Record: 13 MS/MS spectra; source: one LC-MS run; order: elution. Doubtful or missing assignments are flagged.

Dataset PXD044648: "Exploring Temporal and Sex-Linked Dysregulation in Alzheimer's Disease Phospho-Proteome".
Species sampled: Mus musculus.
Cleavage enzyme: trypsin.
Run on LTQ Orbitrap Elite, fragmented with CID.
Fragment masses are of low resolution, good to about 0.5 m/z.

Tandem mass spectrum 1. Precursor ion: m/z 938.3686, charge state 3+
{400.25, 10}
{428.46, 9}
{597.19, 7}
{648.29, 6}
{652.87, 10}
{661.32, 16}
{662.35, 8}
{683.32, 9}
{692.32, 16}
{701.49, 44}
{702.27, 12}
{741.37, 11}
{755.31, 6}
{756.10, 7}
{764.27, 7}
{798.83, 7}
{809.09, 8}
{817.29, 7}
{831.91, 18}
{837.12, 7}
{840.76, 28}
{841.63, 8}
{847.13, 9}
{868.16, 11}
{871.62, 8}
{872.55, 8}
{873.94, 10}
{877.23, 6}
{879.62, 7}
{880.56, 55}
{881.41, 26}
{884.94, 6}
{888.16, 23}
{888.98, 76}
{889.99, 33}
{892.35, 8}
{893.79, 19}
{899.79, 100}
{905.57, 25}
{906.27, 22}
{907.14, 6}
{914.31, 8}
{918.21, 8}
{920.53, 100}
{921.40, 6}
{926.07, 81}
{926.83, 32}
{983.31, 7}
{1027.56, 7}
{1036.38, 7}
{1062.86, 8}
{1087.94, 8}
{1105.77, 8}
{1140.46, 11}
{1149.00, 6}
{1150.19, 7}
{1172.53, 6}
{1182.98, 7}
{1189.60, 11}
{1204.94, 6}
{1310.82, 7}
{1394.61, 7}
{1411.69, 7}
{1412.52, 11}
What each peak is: {"400.25": "y4", "661.32": "y7 +SSS", "701.49": "y15^2+", "888.98": "y20^2+", "892.35": "b12", "1036.38": "b14 +SG", "1411.69": "b19", "920.53": "b24^2+", "1182.98": "y28-H2O^2+", "1027.56": "b27-H3PO4^2+", "905.57": "precursor-H3PO4^3+", "662.35": "y7 13C"}
Call: GGGGNSSSSGSGSGSGSGSPSTGSS[Phospho]GSSSSPGAR at M+1
Est. probability: 10%
Competing matches: GGGGNSSSSGSGSGSGSGSPSTGSSGS[Phospho]SSSPGAR at M+1 - 10%; GGGGNSSSSGSGSGSGSGSPSTGS[Phospho]SGSSSSPGAR at M+1 - 10%; GGGGNSSSSGSGSGSGSGSPSTGSSGSSSS[Phospho]PGAR at M+1 - 10%; none of these - 60%
Localization is not certain.

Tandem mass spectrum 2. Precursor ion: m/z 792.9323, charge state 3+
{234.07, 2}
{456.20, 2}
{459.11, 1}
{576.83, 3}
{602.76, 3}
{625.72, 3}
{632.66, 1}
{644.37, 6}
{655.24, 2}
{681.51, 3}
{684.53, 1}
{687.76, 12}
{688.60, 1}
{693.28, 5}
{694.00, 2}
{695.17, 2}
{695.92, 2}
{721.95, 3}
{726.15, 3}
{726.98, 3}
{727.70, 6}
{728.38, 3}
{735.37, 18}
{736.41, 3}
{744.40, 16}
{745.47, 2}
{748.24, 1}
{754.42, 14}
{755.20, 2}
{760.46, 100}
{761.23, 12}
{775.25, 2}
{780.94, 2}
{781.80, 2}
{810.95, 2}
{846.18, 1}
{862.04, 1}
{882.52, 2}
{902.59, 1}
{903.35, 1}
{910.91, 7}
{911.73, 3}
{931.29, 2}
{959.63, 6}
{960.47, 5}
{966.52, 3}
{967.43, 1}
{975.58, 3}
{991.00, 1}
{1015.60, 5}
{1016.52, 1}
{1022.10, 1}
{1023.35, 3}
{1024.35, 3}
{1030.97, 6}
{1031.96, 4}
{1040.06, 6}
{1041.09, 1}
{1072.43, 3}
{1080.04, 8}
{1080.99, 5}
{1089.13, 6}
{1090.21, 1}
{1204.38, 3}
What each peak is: {"625.72": "y10^2+", "754.42": "y12^2+ +EE", "931.29": "y15^2+ +GS[Phospho]E", "1024.35": "y17^2+ +EG", "1089.13": "y18^2+ +E", "1072.43": "b18^2+", "576.83": "y10-H3PO4^2+", "882.52": "y15-H3PO4^2+", "910.91": "y16-H3PO4^2+", "975.58": "y17-H3PO4^2+", "1040.06": "y18-H3PO4^2+", "1023.35": "b18-H3PO4^2+", "760.46": "precursor-H3PO4^3+"}
Call: AEEEGGS[Phospho]EEEGS[Phospho]DRS[Phospho]PQESK
Est. probability: 98%

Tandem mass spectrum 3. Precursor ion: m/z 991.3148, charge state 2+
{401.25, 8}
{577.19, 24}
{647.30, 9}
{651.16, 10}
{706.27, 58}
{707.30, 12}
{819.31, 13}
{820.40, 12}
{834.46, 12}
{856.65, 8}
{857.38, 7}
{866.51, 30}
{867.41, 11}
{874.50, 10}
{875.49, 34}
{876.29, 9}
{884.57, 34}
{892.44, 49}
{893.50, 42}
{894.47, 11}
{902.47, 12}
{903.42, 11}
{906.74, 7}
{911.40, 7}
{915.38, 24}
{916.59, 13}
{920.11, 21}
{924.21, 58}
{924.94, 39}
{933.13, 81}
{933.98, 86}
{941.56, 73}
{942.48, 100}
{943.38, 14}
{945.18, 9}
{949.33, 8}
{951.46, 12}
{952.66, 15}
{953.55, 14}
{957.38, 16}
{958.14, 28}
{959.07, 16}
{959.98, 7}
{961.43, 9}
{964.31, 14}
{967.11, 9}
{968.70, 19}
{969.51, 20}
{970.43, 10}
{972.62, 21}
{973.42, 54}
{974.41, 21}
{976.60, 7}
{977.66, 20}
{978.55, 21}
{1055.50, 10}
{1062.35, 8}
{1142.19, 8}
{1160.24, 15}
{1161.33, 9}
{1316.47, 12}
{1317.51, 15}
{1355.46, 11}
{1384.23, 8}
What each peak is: none
Call: unidentified

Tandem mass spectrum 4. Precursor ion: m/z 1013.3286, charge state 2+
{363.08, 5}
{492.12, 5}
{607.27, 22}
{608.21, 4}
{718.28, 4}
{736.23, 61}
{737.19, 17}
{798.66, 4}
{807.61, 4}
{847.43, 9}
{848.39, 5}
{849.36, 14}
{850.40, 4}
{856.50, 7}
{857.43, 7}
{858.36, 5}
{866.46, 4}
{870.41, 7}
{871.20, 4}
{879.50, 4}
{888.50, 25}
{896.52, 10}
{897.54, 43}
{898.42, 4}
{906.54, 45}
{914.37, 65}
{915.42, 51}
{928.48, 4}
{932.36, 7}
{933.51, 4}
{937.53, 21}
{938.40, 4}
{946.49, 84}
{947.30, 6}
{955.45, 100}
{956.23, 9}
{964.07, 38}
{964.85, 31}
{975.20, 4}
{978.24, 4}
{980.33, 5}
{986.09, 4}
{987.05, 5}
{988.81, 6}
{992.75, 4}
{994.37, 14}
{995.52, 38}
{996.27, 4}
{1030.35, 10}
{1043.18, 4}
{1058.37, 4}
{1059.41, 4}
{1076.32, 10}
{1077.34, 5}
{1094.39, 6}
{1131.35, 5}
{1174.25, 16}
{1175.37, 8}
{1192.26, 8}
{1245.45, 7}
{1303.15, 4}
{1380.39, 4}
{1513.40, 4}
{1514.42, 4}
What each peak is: {"363.08": "y3 +DTK", "492.12": "y4 +E", "607.27": "y5 +D", "736.23": "y6 +E", "849.36": "y7 +I", "1030.35": "y8 +T[Phospho]", "1131.35": "y9 +T", "1245.45": "y10 +N", "1513.40": "y12 +S[Phospho]T", "718.28": "y6-H2O", "932.36": "y8-H3PO4", "856.50": "y14-H3PO4^2+", "896.52": "y14-H2O^2+", "978.24": "b8-H2O", "1192.26": "b10-H3PO4", "964.07": "precursor-H3PO4^2+", "608.21": "y5 13C", "737.19": "y6 13C", "850.40": "y7 13C", "933.51": "y8-H3PO4 13C"}
Call: ESS[Phospho]ES[Phospho]TNTT[Phospho]IEDEDTK
Est. probability: 30%
Competing matches: ES[Phospho]SES[Phospho]TNTT[Phospho]IEDEDTK - 20%; ES[Phospho]S[Phospho]ESTNTT[Phospho]IEDEDTK - 10%; ESS[Phospho]EST[Phospho]NTT[Phospho]IEDEDTK - 10%; none of these - 30%
Localization is not certain.

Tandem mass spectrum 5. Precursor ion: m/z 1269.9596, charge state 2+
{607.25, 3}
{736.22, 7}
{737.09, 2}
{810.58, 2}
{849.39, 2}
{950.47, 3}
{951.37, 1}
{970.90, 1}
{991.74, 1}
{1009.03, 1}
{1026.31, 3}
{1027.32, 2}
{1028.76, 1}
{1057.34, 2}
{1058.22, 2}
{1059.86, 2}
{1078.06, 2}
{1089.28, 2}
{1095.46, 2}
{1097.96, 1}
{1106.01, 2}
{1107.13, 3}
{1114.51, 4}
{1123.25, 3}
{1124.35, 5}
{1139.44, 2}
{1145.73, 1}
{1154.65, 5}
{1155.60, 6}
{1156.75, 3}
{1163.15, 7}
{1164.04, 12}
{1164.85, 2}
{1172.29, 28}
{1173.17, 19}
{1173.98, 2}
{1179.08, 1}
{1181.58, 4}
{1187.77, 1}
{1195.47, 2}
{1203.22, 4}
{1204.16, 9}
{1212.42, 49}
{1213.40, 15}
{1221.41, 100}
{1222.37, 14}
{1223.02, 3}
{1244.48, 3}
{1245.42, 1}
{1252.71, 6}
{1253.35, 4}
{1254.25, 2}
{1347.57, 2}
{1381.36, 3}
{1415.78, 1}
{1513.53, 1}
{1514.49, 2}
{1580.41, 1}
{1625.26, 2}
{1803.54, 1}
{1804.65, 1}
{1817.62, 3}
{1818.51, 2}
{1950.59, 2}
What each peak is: {"607.25": "y5", "736.22": "y6 +E", "950.47": "y8 +TI", "1155.60": "y19^2+", "1026.31": "b9", "1114.51": "y9-NH3", "1164.04": "y20-H3PO4^2+", "1204.16": "y20-H2O^2+", "1095.46": "b10-H3PO4", "1221.41": "precursor-H3PO4^2+", "737.09": "y6 13C", "951.37": "y8 13C", "1027.32": "b9 13C"}
Call: NDGVKES[Phospho]SES[Phospho]TNT[Phospho]TIEDEDTK
Est. probability: 40%
Competing matches: NDGVKESS[Phospho]ES[Phospho]TNT[Phospho]TIEDEDTK - 15%; NDGVKES[Phospho]SES[Phospho]T[Phospho]NTTIEDEDTK - 10%; NDGVKES[Phospho]SEST[Phospho]NT[Phospho]TIEDEDTK - 10%; none of these - 25%
Localization is not certain.

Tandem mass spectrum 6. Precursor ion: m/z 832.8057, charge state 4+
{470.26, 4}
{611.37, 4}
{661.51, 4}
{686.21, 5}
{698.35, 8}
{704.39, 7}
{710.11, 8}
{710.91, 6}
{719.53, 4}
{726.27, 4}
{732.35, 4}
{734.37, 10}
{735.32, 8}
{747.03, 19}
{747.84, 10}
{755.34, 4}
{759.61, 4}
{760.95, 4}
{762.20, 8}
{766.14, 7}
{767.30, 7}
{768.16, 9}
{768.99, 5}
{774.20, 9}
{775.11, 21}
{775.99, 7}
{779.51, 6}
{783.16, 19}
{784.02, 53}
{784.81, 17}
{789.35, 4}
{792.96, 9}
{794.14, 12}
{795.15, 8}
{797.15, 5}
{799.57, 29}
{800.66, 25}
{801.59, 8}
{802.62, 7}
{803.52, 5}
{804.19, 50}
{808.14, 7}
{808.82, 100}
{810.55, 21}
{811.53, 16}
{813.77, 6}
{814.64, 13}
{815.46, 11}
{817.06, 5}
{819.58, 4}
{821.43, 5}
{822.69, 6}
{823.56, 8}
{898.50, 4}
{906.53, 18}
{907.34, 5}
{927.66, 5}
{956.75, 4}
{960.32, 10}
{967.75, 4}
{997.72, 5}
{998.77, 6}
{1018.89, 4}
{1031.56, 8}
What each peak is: none
Call: unassigned

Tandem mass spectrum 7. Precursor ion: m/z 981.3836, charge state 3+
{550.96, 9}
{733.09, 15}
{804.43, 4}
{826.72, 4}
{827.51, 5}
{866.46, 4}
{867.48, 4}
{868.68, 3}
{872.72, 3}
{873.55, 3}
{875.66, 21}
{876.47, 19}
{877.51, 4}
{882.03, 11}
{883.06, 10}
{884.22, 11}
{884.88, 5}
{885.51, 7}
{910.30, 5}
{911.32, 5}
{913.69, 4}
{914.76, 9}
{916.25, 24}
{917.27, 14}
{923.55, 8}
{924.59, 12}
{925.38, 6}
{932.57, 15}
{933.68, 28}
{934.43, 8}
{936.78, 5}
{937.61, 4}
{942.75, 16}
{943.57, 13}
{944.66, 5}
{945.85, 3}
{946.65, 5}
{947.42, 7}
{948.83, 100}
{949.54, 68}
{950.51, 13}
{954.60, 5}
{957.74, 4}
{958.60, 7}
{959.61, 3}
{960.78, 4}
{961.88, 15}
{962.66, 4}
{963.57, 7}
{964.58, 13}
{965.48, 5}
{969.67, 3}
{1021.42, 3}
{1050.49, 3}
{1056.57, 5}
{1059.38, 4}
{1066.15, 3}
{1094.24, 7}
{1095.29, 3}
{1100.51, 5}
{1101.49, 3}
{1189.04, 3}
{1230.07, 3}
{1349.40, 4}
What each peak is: {"804.43": "y8", "1100.51": "y11 +PQA", "550.96": "y11^2+", "914.76": "y25^3+", "1230.07": "y22-H3PO4^2+", "872.72": "b16-H3PO4^2+", "1056.57": "b20-H3PO4^2+", "875.66": "y9 or y16^2+", "948.83": "precursor-H3PO4^3+", "1101.49": "y11 13C"}
Call: AEGAGT[Phospho]EEEGT[Phospho]PKES[Phospho]EPQAAADATEVK
Est. probability: 75%
Competing matches: none of these - 25%

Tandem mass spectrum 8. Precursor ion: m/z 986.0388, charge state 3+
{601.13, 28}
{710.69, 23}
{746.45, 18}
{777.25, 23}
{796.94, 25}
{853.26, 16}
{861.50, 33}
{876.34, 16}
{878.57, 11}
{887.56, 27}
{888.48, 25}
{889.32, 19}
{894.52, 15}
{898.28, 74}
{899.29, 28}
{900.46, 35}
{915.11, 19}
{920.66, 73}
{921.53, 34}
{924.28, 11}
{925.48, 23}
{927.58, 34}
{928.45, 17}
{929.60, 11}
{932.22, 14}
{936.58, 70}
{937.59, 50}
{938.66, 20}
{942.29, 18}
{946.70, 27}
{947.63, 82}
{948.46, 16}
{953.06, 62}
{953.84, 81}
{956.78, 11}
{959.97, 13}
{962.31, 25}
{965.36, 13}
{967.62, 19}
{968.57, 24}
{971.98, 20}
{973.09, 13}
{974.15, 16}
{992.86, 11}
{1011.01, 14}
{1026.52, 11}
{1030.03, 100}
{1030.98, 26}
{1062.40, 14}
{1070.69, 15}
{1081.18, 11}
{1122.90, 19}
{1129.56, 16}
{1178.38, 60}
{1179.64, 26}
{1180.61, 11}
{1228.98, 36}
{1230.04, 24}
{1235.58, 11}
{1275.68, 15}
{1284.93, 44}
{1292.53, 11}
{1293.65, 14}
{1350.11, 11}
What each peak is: {"853.26": "y7", "924.28": "y8 +A", "1030.03": "y20^2+", "1178.38": "y23^2+ +PAE", "601.13": "b6", "898.28": "b9 +PAE", "1179.64": "b24^2+", "900.46": "b18-H2O^2+", "953.84": "precursor-H3PO4^3+", "899.29": "b9 13C"}
Call: EAAEAEPAEPSS[Phospho]PAAEAEGASAS[Phospho]STSS[Phospho]PK
Est. probability: 20%
Competing matches: EAAEAEPAEPSS[Phospho]PAAEAEGASASS[Phospho]TSS[Phospho]PK - 10%; EAAEAEPAEPSS[Phospho]PAAEAEGASASSTS[Phospho]S[Phospho]PK - 5%; EAAEAEPAEPSS[Phospho]PAAEAEGAS[Phospho]ASSTSS[Phospho]PK - 5%; none of these - 60%
Localization is not certain.

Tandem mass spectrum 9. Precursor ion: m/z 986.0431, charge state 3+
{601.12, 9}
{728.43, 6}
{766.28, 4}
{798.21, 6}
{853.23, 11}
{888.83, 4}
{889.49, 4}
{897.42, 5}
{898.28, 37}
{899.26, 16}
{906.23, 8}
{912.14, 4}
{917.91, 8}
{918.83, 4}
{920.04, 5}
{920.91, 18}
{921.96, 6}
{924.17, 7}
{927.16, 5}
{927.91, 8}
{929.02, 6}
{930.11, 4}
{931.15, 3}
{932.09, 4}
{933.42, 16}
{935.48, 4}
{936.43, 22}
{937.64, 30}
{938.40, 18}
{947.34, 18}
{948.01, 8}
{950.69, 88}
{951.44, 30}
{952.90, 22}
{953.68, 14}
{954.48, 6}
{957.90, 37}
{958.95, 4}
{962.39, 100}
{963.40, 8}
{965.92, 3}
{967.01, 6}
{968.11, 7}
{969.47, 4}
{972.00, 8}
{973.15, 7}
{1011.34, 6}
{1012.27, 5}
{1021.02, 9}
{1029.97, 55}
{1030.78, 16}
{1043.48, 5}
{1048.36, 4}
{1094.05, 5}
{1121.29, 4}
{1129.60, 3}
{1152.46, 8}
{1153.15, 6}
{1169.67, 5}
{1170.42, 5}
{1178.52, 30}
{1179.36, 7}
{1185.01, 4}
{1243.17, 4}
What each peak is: {"766.28": "y6", "853.23": "y7 +S", "924.17": "y8 +A", "1011.34": "y9 +S", "1029.97": "y20^2+", "1178.52": "y23^2+ +PAE", "601.12": "b6", "898.28": "b9 +PAE", "906.23": "y8-H2O", "1021.02": "y20-H2O^2+", "937.64": "y18^2+ or b19^2+", "899.26": "b9 13C", "1012.27": "y9 13C"}
Call: EAAEAEPAEPSS[Phospho]PAAEAEGASASS[Phospho]TSS[Phospho]PK
Est. probability: 20%
Competing matches: EAAEAEPAEPSS[Phospho]PAAEAEGASASSTS[Phospho]S[Phospho]PK - 15%; EAAEAEPAEPSS[Phospho]PAAEAEGASAS[Phospho]STSS[Phospho]PK - 10%; EAAEAEPAEPSS[Phospho]PAAEAEGASASST[Phospho]SS[Phospho]PK - 5%; none of these - 50%
Localization is not certain.

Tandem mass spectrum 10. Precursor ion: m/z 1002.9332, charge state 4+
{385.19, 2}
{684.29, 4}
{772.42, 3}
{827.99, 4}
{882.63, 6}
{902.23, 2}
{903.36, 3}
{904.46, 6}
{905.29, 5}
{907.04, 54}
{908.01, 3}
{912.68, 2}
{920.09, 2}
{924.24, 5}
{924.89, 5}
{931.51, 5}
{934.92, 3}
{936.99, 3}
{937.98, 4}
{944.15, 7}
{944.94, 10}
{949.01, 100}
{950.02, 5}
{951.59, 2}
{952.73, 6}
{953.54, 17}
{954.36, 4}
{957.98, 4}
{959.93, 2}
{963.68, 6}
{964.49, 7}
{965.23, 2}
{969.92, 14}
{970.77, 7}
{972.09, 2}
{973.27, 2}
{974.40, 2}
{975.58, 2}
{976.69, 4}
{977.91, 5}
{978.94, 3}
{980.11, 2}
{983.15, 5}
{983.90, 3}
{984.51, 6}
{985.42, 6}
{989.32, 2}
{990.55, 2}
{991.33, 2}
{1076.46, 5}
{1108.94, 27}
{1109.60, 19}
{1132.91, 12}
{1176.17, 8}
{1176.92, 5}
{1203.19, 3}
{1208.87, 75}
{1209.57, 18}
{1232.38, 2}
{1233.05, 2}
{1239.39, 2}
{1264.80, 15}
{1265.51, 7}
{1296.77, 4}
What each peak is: {"953.54": "y7", "1108.94": "y28^3+", "1132.91": "y29^3+ +A", "1208.87": "y31^3+ +PM", "1264.80": "y33^3+ +PA", "385.19": "b4", "684.29": "b7 +PMA", "975.58": "b10 +PPP", "1176.17": "y30^3+ or y31-H3PO4^3+", "954.36": "y7 13C"}
Call: TDPAPMAPPPRGEEEEEEEEDEPVPEAPS[Phospho]PTQERR at M+1
Est. probability: 65%
Competing matches: TDPAPMAPPPRGEEEEEEEEDEPVPEAPSPT[Phospho]QERR at M+1 - 5%; none of these - 30%
Localization is not certain.

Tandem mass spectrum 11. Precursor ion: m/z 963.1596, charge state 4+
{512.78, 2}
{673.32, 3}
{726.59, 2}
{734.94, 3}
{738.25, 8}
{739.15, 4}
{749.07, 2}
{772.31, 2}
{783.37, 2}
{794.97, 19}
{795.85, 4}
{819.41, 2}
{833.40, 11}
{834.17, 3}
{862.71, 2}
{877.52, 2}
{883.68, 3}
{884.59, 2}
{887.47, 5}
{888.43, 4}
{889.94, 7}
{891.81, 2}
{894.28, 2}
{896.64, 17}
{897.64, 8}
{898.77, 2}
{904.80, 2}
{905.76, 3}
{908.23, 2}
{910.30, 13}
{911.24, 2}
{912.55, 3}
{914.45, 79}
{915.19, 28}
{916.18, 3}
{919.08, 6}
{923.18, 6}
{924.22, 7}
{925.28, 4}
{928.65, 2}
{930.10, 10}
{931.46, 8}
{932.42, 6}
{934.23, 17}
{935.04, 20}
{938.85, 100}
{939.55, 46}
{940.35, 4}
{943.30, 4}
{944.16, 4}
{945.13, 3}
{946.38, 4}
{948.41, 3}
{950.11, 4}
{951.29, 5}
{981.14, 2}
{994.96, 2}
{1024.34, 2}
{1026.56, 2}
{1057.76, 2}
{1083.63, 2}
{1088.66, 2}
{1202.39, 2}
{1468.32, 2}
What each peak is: {"673.32": "y7", "772.31": "y8 +V", "887.47": "y9 +D", "512.78": "y10^2+ +H", "896.64": "y17^2+", "738.25": "y20^3+ +PRS[Phospho]", "833.40": "y23^3+ +DGL", "914.45": "y25^3+ +ED", "946.38": "b16^2+", "931.46": "y18-H3PO4^2+", "910.30": "b24-H3PO4^3+", "794.97": "y22^3+ or b20^3+", "938.85": "precursor-H3PO4^4+"}
Call: RAEETGMS[Phospho]S[Phospho]EDDGLPRS[Phospho]PPEMSLLHDVGPGTTIK
Est. probability: 25%
Competing matches: RAEET[Phospho]GMS[Phospho]SEDDGLPRS[Phospho]PPEMSLLHDVGPGTTIK - 20%; RAEET[Phospho]GMSS[Phospho]EDDGLPRS[Phospho]PPEMSLLHDVGPGTTIK - 15%; none of these - 40%
Localization is not certain.

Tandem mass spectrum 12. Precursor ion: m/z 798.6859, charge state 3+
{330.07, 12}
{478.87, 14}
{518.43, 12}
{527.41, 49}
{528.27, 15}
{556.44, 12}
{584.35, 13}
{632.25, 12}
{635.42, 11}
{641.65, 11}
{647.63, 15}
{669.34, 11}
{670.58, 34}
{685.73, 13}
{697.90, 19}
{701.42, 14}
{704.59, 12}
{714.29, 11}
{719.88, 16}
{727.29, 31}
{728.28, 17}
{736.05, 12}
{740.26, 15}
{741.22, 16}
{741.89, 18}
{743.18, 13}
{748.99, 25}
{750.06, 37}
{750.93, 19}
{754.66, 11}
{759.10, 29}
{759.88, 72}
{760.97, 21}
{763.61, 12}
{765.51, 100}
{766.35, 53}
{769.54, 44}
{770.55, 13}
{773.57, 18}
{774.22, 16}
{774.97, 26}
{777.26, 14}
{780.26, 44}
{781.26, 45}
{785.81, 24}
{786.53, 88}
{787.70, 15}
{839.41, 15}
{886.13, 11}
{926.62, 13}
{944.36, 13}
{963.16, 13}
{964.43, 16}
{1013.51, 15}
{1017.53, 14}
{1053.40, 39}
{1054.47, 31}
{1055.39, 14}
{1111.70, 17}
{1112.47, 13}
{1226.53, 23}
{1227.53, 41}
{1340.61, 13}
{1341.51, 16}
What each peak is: {"1053.40": "y10", "527.41": "y10^2+", "641.65": "y13^2+ +ASA", "670.58": "y14^2+ +G", "556.44": "b12^2+", "635.42": "b14^2+ +AS", "1340.61": "b15 +A", "763.61": "y17-H3PO4^2+", "478.87": "b11-H3PO4^2+", "1013.51": "b12-H3PO4", "765.51": "precursor-H3PO4^3+"}
Call: RAGSSS[Phospho]GSGVQGASAGGLAADAS[Phospho]RR at M+1
Est. probability: 15%
Competing matches: RAGSSSGS[Phospho]GVQGASAGGLAADAS[Phospho]RR at M+1 - 10%; RAGS[Phospho]SSGSGVQGASAGGLAADAS[Phospho]RR at M+1 - 10%; RAGSS[Phospho]SGSGVQGASAGGLAADAS[Phospho]RR at M+1 - 10%; none of these - 55%
Localization is not certain.

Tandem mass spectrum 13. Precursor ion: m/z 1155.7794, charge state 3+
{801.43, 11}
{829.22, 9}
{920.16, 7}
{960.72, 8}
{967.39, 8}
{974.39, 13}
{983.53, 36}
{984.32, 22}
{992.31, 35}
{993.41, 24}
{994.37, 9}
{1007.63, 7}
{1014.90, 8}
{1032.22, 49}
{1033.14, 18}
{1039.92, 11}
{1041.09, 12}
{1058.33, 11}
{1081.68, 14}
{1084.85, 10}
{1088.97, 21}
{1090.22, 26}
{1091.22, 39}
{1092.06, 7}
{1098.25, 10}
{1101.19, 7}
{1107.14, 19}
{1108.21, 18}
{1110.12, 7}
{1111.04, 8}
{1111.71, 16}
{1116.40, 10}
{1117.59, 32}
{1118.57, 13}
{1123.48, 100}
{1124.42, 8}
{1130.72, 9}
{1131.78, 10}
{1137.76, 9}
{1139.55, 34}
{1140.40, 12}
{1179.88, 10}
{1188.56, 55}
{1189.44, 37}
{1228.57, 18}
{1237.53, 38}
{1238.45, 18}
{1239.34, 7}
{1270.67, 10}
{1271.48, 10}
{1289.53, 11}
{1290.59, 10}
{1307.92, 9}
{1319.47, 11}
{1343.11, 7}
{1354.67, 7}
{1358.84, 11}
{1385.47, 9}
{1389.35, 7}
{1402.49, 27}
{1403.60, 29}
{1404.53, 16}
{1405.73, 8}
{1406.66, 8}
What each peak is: {"1058.33": "y14", "1032.22": "y25^2+", "1088.97": "y26^2+ +L", "1139.55": "y27^2+ +T", "1237.53": "y29^2+ +PV", "829.22": "b6", "992.31": "b7 +Y", "1289.53": "b10 +PVT", "1402.49": "b11 +L", "1098.25": "y15-NH3", "1039.92": "y26-H3PO4^2+", "974.39": "b7-H2O", "1271.48": "b10-H2O", "983.53": "y24^2+ or y25-H3PO4^2+", "1188.56": "b9 or y29-H3PO4^2+", "1385.47": "b11-NH3 or b29-H3PO4^2+", "1123.48": "precursor-H3PO4^3+", "993.41": "b7 13C", "1290.59": "b10 13C"}
Call: HFTEQWYPVTLPTGS[Phospho]GGS[Phospho]GGMGSGGGGGSGGGS[Phospho]GGK
Est. probability: 10%
Competing matches: HFTEQWYPVTLPTGS[Phospho]GGS[Phospho]GGMGSGGGGGS[Phospho]GGGSGGK - 10%; HFTEQWYPVTLPTGS[Phospho]GGSGGMGSGGGGGS[Phospho]GGGS[Phospho]GGK - 10%; HFTEQWYPVTLPTGSGGS[Phospho]GGMGSGGGGGS[Phospho]GGGS[Phospho]GGK - 5%; none of these - 65%
Localization is not certain.